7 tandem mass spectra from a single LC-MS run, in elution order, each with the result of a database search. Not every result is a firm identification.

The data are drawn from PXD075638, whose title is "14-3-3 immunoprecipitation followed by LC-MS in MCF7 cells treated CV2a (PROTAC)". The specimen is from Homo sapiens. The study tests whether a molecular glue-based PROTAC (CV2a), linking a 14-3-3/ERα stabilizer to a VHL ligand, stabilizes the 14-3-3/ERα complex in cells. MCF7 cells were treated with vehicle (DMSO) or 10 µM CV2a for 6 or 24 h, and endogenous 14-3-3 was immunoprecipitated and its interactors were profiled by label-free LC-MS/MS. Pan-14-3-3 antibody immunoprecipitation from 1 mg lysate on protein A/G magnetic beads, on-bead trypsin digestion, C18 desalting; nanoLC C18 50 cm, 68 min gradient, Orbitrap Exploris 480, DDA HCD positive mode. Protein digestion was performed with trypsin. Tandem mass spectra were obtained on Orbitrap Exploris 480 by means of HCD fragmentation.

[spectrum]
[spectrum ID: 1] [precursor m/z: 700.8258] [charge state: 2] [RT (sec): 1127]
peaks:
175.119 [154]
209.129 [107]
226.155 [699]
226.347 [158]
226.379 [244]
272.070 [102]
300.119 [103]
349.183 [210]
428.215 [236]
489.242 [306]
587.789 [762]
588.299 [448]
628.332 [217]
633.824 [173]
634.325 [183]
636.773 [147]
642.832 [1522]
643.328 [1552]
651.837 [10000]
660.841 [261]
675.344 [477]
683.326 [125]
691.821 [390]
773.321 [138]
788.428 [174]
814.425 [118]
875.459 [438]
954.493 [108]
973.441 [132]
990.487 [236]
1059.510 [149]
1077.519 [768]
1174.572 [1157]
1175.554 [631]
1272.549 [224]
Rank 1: KPSDSLSVAS(ph)SSR
Match probability: 0.90
Peak labels: 175.119: y(1), 209.129: b(2)-NH3, 226.155: b(2), 300.119: PSD internal, 349.183: y(3), 428.215: b(4), 489.242: y(5)-H3PO4, 587.789: y(12)-H3PO4^2+, 628.332: b(6), 636.773: y(12)^2+, 651.837: p-H3PO4^2+, 675.344: y(7)-H3PO4, 691.821: p-H2O^2+, 773.321: y(7), 788.428: y(8)-H3PO4, 814.425: b(8), 875.459: y(9)-H3PO4, 954.493: b(10)-H3PO4, 973.441: y(9), 990.487: y(10)-H3PO4, 1077.519: y(11)-H3PO4, 1174.572: y(12)-H3PO4, 1272.549: y(12)

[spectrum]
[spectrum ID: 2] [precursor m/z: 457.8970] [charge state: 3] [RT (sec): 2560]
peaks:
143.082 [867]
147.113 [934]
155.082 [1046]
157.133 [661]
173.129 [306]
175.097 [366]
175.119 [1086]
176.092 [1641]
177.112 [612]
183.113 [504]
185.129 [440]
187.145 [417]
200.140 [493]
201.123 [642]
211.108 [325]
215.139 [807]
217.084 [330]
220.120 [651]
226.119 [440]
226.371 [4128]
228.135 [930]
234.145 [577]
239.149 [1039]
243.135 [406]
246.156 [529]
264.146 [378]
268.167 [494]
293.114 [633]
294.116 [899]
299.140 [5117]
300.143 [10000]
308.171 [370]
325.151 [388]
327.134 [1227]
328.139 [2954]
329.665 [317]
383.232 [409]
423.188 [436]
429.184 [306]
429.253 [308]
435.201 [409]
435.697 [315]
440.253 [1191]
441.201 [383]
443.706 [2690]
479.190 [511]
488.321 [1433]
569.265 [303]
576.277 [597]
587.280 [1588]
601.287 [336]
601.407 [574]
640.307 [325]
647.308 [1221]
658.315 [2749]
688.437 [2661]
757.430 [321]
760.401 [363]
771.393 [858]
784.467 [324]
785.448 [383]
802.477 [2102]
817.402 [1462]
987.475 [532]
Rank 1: AALEDTLAET(-h2o)EAR
Match probability: 0.15
Other possibilities: AALEDTLAETE(-h2o)AR - 0.15; AALEDTLAE(-h2o)TEAR - 0.10; none of these - 0.60
The site of the modification is ambiguous.
Peak labels (first sequence): 143.082: b(2), 175.119: y(1), 246.156: y(2), 329.665: y(6)^2+, 569.265: y(5)-H2O, 587.280: y(5), 601.287: b(6), 640.307: y(6)-H2O, 658.315: y(6), 771.393: y(7), 987.475: y(9)

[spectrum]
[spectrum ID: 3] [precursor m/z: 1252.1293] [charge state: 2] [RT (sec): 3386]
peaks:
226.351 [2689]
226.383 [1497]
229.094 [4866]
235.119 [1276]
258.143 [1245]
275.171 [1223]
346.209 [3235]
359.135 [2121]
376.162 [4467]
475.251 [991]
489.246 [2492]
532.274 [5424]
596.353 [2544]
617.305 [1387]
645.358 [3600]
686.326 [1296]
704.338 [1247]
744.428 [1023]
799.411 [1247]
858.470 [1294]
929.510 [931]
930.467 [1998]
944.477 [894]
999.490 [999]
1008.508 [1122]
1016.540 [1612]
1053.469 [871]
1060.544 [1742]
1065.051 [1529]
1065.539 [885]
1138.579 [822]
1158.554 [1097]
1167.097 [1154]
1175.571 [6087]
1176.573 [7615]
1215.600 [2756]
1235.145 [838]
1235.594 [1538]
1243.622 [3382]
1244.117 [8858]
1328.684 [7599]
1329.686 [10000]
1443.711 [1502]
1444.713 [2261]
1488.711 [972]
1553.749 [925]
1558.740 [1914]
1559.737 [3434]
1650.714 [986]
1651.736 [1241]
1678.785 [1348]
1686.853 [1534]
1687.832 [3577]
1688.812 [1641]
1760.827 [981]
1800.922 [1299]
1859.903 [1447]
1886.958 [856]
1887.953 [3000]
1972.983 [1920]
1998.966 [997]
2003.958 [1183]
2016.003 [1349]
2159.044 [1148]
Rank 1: (cam)-NGFIQSLKDDPSQSANVLGEAQK
Match probability: 0.75
Other possibilities: none of these - 0.25
Peak labels: 229.094: b(2), 258.143: y(2)-NH3, 275.171: y(2), 346.209: y(3), 359.135: b(3)-NH3, 376.162: b(3), 475.251: y(4), 489.246: b(4), 532.274: y(5), 617.305: b(5), 645.358: y(6), 686.326: b(6)-H2O, 704.338: b(6), 744.428: y(7), 799.411: b(7)-H2O, 858.470: y(8), 929.510: y(9), 999.490: y(19)-NH3^2+, 1016.540: y(10), 1060.544: b(9), 1158.554: b(10)-NH3, 1175.571: b(10), 1176.573: b(10) iso1, 1243.622: p-NH3^2+, 1244.117: p-NH3^2+ iso1, 1328.684: y(13), 1329.686: y(13) iso1, 1443.711: y(14), 1444.713: y(14) iso1, 1558.740: y(15), 1559.737: y(15) iso1, 1886.958: y(18)

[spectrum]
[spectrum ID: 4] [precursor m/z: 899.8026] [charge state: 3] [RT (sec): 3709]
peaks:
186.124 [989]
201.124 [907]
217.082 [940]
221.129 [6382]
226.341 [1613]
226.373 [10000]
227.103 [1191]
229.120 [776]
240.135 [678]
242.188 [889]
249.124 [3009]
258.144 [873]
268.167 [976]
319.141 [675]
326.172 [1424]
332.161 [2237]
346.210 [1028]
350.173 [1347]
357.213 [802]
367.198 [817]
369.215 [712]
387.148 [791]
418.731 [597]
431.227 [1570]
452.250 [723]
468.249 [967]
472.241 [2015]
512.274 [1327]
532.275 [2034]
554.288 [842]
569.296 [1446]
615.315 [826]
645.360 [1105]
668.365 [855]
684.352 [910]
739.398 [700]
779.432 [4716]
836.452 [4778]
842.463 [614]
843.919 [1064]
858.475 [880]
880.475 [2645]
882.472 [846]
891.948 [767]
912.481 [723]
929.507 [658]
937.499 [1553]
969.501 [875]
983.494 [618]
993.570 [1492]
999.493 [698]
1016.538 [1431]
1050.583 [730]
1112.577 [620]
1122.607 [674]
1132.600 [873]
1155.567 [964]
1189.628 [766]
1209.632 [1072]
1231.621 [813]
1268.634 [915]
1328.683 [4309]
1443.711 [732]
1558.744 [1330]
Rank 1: unknown

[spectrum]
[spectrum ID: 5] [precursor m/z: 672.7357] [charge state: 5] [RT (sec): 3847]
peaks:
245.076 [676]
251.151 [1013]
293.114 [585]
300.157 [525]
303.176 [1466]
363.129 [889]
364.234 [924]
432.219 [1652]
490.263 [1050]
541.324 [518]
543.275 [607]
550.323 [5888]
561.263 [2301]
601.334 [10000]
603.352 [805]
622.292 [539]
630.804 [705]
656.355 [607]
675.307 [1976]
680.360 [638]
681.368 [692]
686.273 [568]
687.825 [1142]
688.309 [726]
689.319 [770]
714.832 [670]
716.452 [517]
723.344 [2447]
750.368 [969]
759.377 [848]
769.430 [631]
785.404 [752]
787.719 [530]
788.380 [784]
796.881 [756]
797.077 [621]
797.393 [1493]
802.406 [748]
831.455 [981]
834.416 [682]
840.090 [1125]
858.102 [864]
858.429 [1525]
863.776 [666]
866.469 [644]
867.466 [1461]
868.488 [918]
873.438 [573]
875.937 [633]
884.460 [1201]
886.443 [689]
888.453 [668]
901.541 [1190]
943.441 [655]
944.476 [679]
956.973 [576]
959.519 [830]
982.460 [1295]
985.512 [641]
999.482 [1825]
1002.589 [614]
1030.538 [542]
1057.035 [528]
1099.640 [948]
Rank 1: ADNK(cam)FNKEQQNAFYEILHLPNLNEEQR
Match probability: 0.10
Other possibilities: ADNKFNK(cam)EQQNAFYEILHLPNLNEEQR - 0.10; (cam)-ADNKFNKEQQNAFYEILHLPNLNEEQR - 0.10; none of these - 0.70
The site of the modification is ambiguous.
Peak labels (first sequence): 303.176: y(2), 364.234: ILH internal, 432.219: y(3), 561.263: y(4), 622.292: b(10)-NH3^2+, 630.804: b(10)^2+, 675.307: y(5), 687.825: b(11)^2+, 714.832: b(12)-NH3^2+, 723.344: b(12)^2+, 787.719: b(19)^3+, 788.380: y(6), 796.881: b(13)^2+, 858.102: b(21)^3+, 858.429: b(21)^3+ iso1, 875.937: y(14)-NH3^2+, 884.460: y(14)^2+, 982.460: y(8)-NH3, 999.482: y(8)

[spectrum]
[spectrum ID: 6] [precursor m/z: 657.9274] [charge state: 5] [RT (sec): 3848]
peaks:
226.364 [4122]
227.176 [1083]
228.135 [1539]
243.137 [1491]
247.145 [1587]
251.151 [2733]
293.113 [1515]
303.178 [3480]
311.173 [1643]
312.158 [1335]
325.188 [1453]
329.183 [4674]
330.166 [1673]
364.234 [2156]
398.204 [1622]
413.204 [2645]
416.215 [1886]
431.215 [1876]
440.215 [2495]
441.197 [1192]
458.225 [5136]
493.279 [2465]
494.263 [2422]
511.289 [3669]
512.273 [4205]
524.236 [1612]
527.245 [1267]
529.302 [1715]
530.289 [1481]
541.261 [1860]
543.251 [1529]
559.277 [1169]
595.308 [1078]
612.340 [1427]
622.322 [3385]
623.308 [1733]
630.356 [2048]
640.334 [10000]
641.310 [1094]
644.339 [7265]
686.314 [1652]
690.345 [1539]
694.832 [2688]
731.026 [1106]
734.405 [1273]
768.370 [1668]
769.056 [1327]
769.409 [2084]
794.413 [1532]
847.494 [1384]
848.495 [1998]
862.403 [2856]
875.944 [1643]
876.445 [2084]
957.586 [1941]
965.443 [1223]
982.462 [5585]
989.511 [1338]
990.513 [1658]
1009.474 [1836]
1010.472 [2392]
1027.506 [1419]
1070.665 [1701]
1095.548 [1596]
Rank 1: ADNKFNKEQQNAFYEILHLPNLN(-nh3)EEQR
Match probability: 0.20
Other possibilities: ADNKFNKEQQNAFYEILHLPN(-nh3)LNEEQR - 0.20; none of these - 0.60
The site of the modification is ambiguous.
Peak labels (first sequence): 303.178: y(2), 543.251: y(4)-H2O, 686.314: b(12)-NH3^2+, 694.832: b(12)^2+, 731.026: b(18)^3+, 768.370: b(13)^2+, 794.413: y(13)^2+, 875.944: y(14)^2+, 876.445: y(14)^2+ iso1, 965.443: y(8)-NH3, 982.462: y(8), 1027.506: b(17)^2+, 1095.548: y(9)

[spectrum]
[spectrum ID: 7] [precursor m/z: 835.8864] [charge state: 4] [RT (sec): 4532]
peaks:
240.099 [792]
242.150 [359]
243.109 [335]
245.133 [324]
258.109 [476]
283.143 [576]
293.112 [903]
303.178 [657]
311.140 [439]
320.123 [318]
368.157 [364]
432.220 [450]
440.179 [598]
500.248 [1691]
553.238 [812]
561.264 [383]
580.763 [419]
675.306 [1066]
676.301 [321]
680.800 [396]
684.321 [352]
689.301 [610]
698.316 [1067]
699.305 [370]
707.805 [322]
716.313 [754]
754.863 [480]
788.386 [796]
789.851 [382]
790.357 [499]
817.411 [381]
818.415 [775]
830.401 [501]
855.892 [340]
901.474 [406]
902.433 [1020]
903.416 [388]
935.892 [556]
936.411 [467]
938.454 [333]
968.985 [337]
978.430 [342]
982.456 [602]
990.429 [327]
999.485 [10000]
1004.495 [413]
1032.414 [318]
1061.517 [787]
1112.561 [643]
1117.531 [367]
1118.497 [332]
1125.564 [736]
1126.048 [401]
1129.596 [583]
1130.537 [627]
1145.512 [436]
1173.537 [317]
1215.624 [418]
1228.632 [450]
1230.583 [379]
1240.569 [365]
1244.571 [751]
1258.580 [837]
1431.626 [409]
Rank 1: (cam)-ADNNFNKEQQNAFYEILNMPNLNEEQR
Match probability: 0.35
Other possibilities: ADNNFNK(cam)EQQNAFYEILNMPNLNEEQR - 0.20; ADNNFNKE(cam)QQNAFYEILNMPNLNEEQR - 0.05; none of these - 0.40
The site of the modification is ambiguous.
Peak labels (first sequence): 240.099: EQ-H2O internal, 243.109: QN internal, 258.109: EQ internal, 283.143: FY-CO internal, 293.112: YE internal, 303.178: y(2), 311.140: FY internal, 432.220: y(3), 440.179: FYE internal, 500.248: y(8)^2+, 561.264: y(4), 675.306: y(5), 680.800: b(11)^2+, 707.805: b(12)-NH3^2+, 716.313: b(12)^2+, 788.386: y(6), 789.851: b(13)^2+, 790.357: b(13)^2+ iso1, 902.433: y(7), 982.456: y(8)-NH3, 990.429: b(8), 999.485: y(8), 1118.497: b(9), 1130.537: y(9), 1240.569: y(20)^2+, 1244.571: y(10), 1431.626: b(12)